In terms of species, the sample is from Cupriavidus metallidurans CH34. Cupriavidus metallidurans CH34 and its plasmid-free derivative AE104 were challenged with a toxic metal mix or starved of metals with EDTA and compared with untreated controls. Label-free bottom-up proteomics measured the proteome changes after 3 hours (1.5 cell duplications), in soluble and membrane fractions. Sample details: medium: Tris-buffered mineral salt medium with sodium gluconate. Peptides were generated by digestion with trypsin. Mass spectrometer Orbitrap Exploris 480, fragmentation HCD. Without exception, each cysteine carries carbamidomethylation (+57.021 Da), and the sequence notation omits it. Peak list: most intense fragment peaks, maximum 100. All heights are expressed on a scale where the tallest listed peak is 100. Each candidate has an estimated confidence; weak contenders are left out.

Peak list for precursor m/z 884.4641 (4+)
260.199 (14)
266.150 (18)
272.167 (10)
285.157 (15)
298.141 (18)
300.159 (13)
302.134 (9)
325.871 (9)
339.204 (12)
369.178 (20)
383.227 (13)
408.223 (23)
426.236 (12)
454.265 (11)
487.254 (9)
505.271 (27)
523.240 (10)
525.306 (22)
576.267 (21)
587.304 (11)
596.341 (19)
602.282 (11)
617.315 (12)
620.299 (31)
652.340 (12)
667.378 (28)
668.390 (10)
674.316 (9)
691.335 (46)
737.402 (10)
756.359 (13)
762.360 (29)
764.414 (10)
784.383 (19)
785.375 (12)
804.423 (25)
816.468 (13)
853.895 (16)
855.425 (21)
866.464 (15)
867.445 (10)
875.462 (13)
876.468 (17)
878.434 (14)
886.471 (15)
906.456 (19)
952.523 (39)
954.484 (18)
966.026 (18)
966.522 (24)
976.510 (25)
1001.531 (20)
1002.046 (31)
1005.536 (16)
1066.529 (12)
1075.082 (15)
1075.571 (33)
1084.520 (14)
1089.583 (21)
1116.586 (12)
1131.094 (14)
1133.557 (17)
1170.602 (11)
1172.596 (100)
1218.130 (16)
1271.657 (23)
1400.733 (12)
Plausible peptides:
1. AAPSVVAAPAAVSTGEAAVSAIATAEVPAEAIAN(deam)GTATR (good, 90%)
Mods: deamidation on N34; Theoretical neutral mass: 3533.8213 Da; Mass error: +1.7 ppm; Intensity explained: 39%; Order not fixed by the main ion series: A1-V5, P9-E26, P28-E30, G35-R39
Peak identities:
505.271: y5
620.299: y6
691.335: y7
804.423: y8
875.462: y9
1172.596: y12
1271.657: y13
426.236: b5
525.306: b6
596.341: b7
667.378: b8
487.254: y5-H2O
602.282: y6-H2O
302.134: y6-NH3++
674.316: y7-NH3
408.223: b5-H2O
298.141: internal-PAE
339.204: internal-VAAP
369.178: internal-PAEA
383.227: internal-PSVV
454.265: internal-PSVVA